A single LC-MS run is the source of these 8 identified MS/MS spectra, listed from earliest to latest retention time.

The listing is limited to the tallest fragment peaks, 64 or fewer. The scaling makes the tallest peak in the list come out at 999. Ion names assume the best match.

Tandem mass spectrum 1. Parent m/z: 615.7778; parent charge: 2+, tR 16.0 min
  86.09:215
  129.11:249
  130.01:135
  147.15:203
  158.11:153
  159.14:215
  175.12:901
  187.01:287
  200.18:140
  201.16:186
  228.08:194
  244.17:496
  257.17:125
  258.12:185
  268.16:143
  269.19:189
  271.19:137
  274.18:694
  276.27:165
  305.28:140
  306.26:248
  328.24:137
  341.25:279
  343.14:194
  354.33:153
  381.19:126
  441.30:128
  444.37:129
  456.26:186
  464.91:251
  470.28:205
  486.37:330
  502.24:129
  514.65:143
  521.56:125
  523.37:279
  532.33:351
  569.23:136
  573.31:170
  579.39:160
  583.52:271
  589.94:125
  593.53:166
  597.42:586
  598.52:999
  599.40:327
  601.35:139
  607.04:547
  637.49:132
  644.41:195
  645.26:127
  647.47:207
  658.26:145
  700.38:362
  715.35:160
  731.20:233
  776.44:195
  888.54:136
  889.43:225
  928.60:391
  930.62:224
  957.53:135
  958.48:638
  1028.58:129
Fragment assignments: 129.11 (y1-H2O), 147.15 (y1), 159.14 (a2), 187.01 (b2), 244.17 (y2), 258.12 (b3), 341.25 (y3-H2O), 441.30 (y4-NH3), 569.23 (b6-H2O or y5-H2O), 607.04 (precursor-H2O 2+), 644.41 (y6), 715.35 (y7)
Top candidate: GEAEEAGEVDPK
Certainty: 90%
Elemental formula: C50H79N13O23
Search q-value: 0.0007
Protein: Thioredoxin, putative (TGME49_216510, S8EQ99)
Location: 360-371

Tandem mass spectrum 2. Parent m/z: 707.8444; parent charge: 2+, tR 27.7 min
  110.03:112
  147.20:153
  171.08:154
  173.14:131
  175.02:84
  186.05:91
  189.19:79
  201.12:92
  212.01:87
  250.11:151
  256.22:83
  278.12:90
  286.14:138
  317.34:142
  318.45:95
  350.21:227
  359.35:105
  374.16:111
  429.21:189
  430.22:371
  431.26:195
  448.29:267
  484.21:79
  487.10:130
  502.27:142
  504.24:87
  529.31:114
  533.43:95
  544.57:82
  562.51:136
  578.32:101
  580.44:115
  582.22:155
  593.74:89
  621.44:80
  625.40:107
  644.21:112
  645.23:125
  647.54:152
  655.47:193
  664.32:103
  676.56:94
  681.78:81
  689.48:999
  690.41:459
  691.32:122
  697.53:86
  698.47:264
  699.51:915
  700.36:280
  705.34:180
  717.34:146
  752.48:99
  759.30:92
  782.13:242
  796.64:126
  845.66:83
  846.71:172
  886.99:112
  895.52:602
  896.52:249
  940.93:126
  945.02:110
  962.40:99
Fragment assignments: 175.02 (y1), 189.19 (a2), 350.21 (y7 2+), 359.35 (y3), 430.22 (y4), 448.29 (y9 2+), 484.21 (y5-NH3), 502.27 (b5-H2O), 895.52 (y9), 896.52 (y9 M+1)
Top candidate: TDTSDPVPTAAPSR
Certainty: 90%
Elemental formula: C58H95N17O24
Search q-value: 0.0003
Protein: Uncharacterized protein (TGME49_234270, S8GEH3)
Location: 1154-1167

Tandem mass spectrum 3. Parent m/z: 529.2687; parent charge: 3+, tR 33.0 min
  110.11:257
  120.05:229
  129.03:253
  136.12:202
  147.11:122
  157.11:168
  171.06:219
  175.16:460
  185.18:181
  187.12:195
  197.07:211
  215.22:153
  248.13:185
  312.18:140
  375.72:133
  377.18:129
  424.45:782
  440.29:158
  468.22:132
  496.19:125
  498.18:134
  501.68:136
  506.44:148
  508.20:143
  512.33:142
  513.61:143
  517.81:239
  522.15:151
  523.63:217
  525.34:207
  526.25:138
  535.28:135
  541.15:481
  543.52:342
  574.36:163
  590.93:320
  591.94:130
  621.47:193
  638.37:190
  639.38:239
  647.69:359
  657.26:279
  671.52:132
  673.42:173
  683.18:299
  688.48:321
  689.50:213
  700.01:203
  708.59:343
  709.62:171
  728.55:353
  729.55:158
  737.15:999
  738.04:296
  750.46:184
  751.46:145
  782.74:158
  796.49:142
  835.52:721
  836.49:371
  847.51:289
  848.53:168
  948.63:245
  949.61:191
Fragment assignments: 110.11 (imm(H)), 120.05 (imm(F)), 171.06 (b2), 175.16 (y1), 312.18 (y2), 440.29 (y3), 541.15 (y4), 543.52 (y8 2+), 638.37 (b6), 688.48 (y5), 708.59 (y11 2+), 737.15 (y12 2+), 835.52 (y6), 836.49 (y6 M+1), 948.63 (y7)
Top candidate: LGNTDHIFFTQHR
Certainty: 99%
Elemental formula: C71H104N22O20
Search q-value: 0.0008
Protein: Sortilin, putative (TGME49_290160, S8F3E1)
Location: 303-315

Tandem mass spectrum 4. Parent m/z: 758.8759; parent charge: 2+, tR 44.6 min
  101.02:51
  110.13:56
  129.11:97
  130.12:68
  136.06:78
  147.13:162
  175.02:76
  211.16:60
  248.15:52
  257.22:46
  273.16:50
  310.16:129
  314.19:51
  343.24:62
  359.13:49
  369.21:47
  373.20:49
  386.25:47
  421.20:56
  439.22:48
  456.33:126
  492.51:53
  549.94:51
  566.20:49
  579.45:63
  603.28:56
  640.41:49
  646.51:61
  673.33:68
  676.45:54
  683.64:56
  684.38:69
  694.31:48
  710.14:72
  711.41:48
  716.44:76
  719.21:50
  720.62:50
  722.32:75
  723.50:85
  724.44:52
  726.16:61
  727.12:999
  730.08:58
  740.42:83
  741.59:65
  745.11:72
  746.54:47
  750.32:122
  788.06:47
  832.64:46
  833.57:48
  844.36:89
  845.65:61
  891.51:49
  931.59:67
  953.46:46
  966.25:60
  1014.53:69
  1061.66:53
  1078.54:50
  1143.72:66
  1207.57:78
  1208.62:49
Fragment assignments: 129.11 (y1-H2O), 136.06 (imm(Y)), 147.13 (y1), 211.16 (b2-NH3), 310.16 (y2), 421.20 (y3-H2O), 456.33 (b4), 603.28 (b5), 673.33 (y5), 716.44 (b6), 723.50 (y11 2+), 844.36 (b7), 931.59 (b8), 1078.54 (b9), 1207.57 (b10), 1208.62 (b10 M+1)
Top candidate: ARLDFIQSM[+15.9949]EYK
Certainty: 99%
Elemental formula: C67H105N17O21S
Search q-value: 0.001
Protein: Spindle assembly abnormal protein 6 N-terminal domain-containing protein (TGME49_301420, A0A125YIU0)
Location: 156-167

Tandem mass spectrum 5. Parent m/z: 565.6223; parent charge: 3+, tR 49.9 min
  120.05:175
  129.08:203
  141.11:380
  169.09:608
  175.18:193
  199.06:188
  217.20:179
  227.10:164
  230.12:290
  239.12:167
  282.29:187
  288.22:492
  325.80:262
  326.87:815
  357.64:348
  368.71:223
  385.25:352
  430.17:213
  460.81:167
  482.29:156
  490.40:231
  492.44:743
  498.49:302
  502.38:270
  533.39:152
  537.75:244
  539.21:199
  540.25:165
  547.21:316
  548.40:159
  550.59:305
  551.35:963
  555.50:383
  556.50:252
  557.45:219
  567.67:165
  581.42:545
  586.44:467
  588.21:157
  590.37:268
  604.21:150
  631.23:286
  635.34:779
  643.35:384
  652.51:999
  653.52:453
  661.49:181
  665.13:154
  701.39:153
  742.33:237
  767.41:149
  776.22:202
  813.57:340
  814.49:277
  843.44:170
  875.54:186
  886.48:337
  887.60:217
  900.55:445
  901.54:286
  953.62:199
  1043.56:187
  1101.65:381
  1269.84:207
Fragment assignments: 175.18 (y1), 239.12 (b2), 326.87 (y6 2+), 385.25 (y3), 498.49 (y4), 555.50 (y5), 586.44 (b5), 590.37 (b12-H2O 2+), 643.35 (b6), 652.51 (y6), 653.52 (y6 M+1), 742.33 (b7), 767.41 (y7), 813.57 (b8), 953.62 (y9), 1043.56 (b10)
Top candidate: THSIM[+15.9949]GVADDPGILPR
Certainty: 99%
Elemental formula: C72H119N21O24S
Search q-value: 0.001
Protein: Kinesin heavy chain, putative (TGME49_273560, A0A125YU28)
Location: 153-168

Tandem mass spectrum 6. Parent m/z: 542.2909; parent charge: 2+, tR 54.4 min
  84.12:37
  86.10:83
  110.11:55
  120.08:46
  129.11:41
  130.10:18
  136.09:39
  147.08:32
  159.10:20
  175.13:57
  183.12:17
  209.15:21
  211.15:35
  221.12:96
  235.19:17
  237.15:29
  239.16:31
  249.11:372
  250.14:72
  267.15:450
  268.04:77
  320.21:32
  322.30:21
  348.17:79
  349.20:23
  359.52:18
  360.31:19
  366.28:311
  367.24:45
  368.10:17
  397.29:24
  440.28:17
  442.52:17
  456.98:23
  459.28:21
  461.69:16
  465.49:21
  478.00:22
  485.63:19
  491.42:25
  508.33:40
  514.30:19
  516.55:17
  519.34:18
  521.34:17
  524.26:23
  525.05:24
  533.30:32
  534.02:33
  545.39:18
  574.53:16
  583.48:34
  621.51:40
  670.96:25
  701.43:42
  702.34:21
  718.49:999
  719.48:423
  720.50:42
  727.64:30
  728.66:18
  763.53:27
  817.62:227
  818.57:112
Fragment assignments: 86.10 (imm(L/I)), 110.11 (imm(H)), 120.08 (imm(F)), 175.13 (y1), 239.16 (a2), 249.11 (b2-H2O), 267.15 (b2), 322.30 (y2), 348.17 (b3-H2O), 366.28 (b3), 367.24 (b3 M+1), 478.00 (y7 2+), 508.33 (y3), 621.51 (y4), 701.43 (y5-NH3), 702.34 (y5-NH3 M+1), 718.49 (y5), 719.48 (y5 M+1), 817.62 (y6), 818.57 (y6 M+1)
Top candidate: EHVPLWFR
Certainty: 99%
Elemental formula: C53H74N14O11
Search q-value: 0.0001
Protein: Cytochrome c oxidase subunit, putative (TGME49_209260, A0A125YN86)
Location: 207-214

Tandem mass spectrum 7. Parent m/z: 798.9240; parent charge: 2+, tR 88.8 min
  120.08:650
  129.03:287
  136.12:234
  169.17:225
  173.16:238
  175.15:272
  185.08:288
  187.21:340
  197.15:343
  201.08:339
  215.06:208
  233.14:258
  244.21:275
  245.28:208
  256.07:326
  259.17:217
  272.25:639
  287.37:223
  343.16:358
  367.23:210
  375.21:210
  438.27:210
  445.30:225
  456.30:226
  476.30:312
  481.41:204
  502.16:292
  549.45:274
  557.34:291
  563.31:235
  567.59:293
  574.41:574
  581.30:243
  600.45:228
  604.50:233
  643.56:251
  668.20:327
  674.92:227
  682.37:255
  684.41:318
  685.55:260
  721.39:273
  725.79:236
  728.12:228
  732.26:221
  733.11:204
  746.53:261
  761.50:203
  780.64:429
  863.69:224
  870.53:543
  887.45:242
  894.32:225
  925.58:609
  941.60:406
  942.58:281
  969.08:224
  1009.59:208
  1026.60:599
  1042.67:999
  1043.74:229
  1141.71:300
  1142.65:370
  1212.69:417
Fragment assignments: 120.08 (imm(F)), 173.16 (a2), 175.15 (y1), 201.08 (b2), 244.21 (a3), 259.17 (y2-NH3), 272.25 (b3), 438.27 (b5-H2O), 456.30 (b5), 684.41 (y5), 870.53 (y7), 941.60 (y8), 942.58 (y8 M+1), 1042.67 (y9), 1043.74 (y9 M+1), 1141.71 (y10), 1212.69 (y11)
Top candidate: TVALAVTAADFFNTR
Certainty: 99%
Elemental formula: C72H113N19O22
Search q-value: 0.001
Protein: Dense granule protein GRA12 (TGME49_275860, S8GJ92)
Location: 326-340

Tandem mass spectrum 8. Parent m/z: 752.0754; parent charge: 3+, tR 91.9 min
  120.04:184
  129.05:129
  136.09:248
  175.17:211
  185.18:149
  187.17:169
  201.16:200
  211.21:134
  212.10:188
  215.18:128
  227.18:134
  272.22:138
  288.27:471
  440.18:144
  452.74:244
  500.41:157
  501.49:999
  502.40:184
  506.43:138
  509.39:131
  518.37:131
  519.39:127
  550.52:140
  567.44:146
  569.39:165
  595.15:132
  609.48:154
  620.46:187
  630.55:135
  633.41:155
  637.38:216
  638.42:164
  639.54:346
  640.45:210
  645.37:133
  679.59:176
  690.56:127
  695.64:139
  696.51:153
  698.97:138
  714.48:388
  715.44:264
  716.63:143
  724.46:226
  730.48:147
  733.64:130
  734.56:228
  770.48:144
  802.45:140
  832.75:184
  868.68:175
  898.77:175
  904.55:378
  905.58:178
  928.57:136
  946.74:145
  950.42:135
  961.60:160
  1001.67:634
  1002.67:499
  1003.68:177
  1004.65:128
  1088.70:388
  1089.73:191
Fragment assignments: 136.09 (imm(Y)), 175.17 (y1), 288.27 (y2), 501.49 (y8 2+ or b6), 518.37 (b12-H2O 2+), 679.59 (y5), 724.46 (b16 2+), 770.48 (a9), 904.55 (y7), 905.58 (y7 M+1), 1001.67 (y8), 1002.67 (y8 M+1), 1088.70 (y9), 1089.73 (y9 M+1)
Top candidate: ASAPSSLLASPALSPPQLYDLR
Certainty: 90%
Elemental formula: C101H164N26O32
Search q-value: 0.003
Protein: Folate-binding protein YgfZ protein (TGME49_267560, S8EYW2)
Location: 847-868

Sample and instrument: Sample from Toxoplasma gondii. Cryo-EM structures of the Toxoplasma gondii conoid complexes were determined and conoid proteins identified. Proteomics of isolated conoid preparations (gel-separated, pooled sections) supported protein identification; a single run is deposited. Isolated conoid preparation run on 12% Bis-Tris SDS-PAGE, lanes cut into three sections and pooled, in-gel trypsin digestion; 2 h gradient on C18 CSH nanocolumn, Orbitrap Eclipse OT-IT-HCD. The peptides come from proteins digested with trypsin. The instrument used was Orbitrap Eclipse. Fragment masses are of low resolution, good to about 0.5 m/z.